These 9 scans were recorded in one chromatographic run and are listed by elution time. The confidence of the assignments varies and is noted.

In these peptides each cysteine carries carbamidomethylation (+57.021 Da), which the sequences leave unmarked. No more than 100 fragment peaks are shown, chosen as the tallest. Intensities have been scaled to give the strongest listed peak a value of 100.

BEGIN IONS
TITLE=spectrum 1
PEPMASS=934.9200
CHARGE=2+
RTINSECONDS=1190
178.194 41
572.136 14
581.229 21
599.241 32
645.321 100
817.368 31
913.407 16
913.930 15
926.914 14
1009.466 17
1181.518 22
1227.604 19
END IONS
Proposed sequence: TGSHSEPQ[Deamidated]ARGDPGDQTK, tentative, 60%; alternatively another sequence or form, tentative, 40%
Neutral mass: 1867.825 Da
Assigned peaks: 645.321 (y6), 817.368 (y8 +GD), 599.241 (b6), 581.229 (b6-H2O)

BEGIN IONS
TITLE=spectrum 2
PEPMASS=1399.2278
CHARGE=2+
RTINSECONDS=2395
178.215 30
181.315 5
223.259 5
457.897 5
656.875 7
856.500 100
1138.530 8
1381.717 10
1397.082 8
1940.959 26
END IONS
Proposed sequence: unidentified
Neutral mass: 2796.441 Da

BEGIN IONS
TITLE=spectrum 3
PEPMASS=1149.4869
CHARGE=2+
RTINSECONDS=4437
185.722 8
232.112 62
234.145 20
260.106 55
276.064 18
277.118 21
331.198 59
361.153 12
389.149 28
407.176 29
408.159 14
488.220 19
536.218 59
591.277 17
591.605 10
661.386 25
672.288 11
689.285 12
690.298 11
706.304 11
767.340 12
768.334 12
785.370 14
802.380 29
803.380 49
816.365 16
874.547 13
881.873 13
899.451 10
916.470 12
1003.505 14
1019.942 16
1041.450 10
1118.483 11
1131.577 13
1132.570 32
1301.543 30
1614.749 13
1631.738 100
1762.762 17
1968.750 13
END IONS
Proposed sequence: CVFEMPNENDKLN[Deamidated]DMEPSK, doubtful, 35%; alternatively CVFEMPN[Deamidated]ENDKLNDMEPSK, doubtful, 30%; alternatively CVFEMPNEN[Deamidated]DKLNDMEPSK, doubtful, 20%; alternatively another sequence or form, doubtful, 15%
Species: Homo sapiens; Neutral mass: 2296.959 Da
Assigned peaks for the first candidate: 234.145 (y2 +SK), 331.198 (y3 +P), 591.277 (y5 +ME), 706.304 (y6 +D), 1631.738 (y14), 816.365 (y14++), 1762.762 (y15 +M), 1019.942 (y17++ +FE), 260.106 (b2 +CV), 407.176 (b3 +F), 536.218 (b4 +E), 689.285 (y6-NH3), 232.112 (a2), 277.118 (int(FE)), 408.159 (int(FEM))

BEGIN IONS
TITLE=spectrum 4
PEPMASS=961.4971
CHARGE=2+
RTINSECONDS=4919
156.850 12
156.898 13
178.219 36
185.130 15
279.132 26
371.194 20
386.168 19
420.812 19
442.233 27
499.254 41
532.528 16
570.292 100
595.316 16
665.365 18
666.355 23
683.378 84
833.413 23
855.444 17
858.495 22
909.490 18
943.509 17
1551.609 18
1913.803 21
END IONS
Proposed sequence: IAEGAQQGDPLSRYIFR at M+1, tentative, 40%; alternatively another sequence or form, tentative, 60%
Neutral mass: 1920.980 Da (M+1 peak)
Assigned peaks: 185.130 (b2 +IA), 371.194 (b4 +EG), 442.233 (b5 +A), 570.292 (b6 +Q), 386.168 (int(EGAQ))

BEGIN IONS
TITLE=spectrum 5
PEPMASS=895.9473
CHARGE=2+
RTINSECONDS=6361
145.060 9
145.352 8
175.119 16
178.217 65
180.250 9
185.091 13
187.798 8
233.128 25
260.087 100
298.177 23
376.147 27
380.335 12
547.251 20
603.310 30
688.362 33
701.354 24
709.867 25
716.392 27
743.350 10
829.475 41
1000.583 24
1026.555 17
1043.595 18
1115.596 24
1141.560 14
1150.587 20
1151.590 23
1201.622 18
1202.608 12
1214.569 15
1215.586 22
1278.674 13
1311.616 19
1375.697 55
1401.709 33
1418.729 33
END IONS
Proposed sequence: SGDLPYDGRLLEEAVR at M+1, leaning, 70%; alternatively another sequence or form, doubtful, 30%
Neutral mass: 1789.880 Da (M+1 peak)
Assigned peaks: 175.119 (y1 +R), 603.310 (y5), 716.392 (y6 +L), 829.475 (y7 +L), 145.060 (b2 +SG), 260.087 (b3 +D), 376.147 (int(PYD))

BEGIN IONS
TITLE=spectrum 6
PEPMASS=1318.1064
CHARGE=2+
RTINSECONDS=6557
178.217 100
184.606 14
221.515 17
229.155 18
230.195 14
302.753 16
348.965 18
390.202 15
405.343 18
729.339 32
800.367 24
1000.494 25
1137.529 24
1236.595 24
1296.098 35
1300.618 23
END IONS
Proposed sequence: FEIWDTAGQ[Deamidated]ERYHSLAPMYYR at M+1, fairly confident, 85%; alternatively another sequence or form, doubtful, 15%
Bonds covered: 6 of 20; Neutral mass: 2634.198 Da (M+1 peak)
Assigned peaks: 729.339 (y5), 800.367 (y6 +A), 1000.494 (y8 +SL), 1137.529 (y9 +H), 1300.618 (y10 +Y), 390.202 (b3 +FEI)

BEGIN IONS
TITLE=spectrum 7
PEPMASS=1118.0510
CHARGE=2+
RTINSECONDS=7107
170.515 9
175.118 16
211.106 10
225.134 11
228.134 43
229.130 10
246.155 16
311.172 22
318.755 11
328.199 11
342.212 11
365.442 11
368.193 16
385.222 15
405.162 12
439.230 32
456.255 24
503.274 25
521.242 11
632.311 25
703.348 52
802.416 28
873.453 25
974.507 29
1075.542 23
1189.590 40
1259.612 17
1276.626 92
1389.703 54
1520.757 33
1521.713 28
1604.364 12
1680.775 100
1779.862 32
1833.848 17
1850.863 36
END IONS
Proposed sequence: VQ[Deamidated]RAVCMLSNTTAVAEAWAR, fairly confident, 90%
Mass error: -2.8 ppm; Bonds covered: 16 of 19; Species: Homo sapiens; Neutral mass: 2234.087 Da
Assigned peaks: 175.118 (y1 +R), 246.155 (y2 +A), 503.274 (y4 +AW), 632.311 (y5 +E), 703.348 (y6 +A), 802.416 (y7 +V), 873.453 (y8 +A), 974.507 (y9 +T), 1075.542 (y10 +T), 1189.590 (y11 +N), 1276.626 (y12 +S), 1389.703 (y13 +L), 1520.757 (y14 +M), 1680.775 (y15 +C), 1779.862 (y16 +V), 1850.863 (y17 +A), 385.222 (b3 +VQ[Deamidated]R), 456.255 (b4 +A), 229.130 (y2-NH3), 1259.612 (y12-NH3), 1833.848 (y17-NH3), 211.106 (b2-H2O), 368.193 (b3-NH3), 439.230 (b4-NH3), 405.162 (int(CML))

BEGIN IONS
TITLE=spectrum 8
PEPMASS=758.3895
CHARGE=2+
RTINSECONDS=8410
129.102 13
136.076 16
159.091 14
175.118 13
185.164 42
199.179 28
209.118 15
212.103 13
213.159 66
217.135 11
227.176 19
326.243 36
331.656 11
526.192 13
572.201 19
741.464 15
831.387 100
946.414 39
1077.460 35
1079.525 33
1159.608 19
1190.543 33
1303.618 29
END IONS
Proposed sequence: VIILMDPFD[Dehydrated]DDLK, doubtful, 15%; alternatively VIILMDPFDD[Dehydrated]DLK, doubtful, 15%; alternatively VIILMDPFDDD[Dehydrated]LK, doubtful, 15%; alternatively another sequence or form, tentative, 55%
Neutral mass: 1514.764 Da
Assigned peaks for the first candidate: 831.387 (y7), 946.414 (y8 +D), 1077.460 (y9 +M), 1190.543 (y10 +L), 1303.618 (y11 +I), 213.159 (b2 +VI), 326.243 (b3 +I), 129.102 (y1-H2O), 185.164 (a2), 199.179 (int(II-CO)), 227.176 (int(II)), 572.201 (int(PFD[Dehydrated]DD))

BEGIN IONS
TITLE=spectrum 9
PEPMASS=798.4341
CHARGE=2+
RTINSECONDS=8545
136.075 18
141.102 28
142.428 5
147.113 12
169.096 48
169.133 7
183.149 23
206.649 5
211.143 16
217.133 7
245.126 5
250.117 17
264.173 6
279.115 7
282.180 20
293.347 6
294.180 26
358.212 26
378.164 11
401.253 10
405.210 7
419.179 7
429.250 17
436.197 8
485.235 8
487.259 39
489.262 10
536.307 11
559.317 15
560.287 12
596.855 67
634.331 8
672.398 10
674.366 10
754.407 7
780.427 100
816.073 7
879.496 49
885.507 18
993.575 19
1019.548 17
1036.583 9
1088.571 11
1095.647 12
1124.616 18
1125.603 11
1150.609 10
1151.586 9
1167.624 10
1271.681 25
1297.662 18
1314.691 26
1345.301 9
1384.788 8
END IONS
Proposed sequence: APIFMR[Deamidated]VPFLEFK, fairly confident, 90%
Mass error: -2.8 ppm; Bonds covered: 9 of 12; Neutral mass: 1594.854 Da
Assigned peaks: 147.113 (y1 +K), 294.180 (y2 +F), 536.307 (y4 +LE), 780.427 (y6 +PF), 879.496 (y7 +V), 1036.583 (y8 +R[Deamidated]), 1167.624 (y9 +M), 1314.691 (y10 +F), 169.096 (b2 +AP), 282.180 (b3 +I), 429.250 (b4 +F), 560.287 (b5 +M), 405.210 (y3-H2O), 1019.548 (y8-NH3), 1297.662 (y10-NH3), 754.407 (y12-NH3++), 264.173 (b3-H2O), 141.102 (a2), 401.253 (a4), 183.149 (int(PI-CO)), 211.143 (int(PI)), 217.133 (int(PF-CO)), 245.126 (int(PF)), 279.115 (int(FM)), 358.212 (int(PIF))

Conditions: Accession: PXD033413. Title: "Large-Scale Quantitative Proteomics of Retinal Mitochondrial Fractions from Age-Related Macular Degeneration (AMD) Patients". Source species: Homo sapiens. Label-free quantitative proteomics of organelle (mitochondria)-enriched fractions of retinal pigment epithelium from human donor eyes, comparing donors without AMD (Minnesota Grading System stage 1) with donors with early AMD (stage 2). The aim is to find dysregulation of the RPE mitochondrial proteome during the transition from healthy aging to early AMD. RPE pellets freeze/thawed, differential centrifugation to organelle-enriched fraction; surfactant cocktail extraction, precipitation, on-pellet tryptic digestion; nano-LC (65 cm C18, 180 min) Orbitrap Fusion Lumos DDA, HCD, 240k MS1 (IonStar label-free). Sample details: material: retinal pigment epithelium, organelle-enriched fraction; clinical group: no AMD (Minnesota Grading System stage 1). The protein sample was treated with trypsin for digestion. Acquired on Orbitrap Fusion Lumos.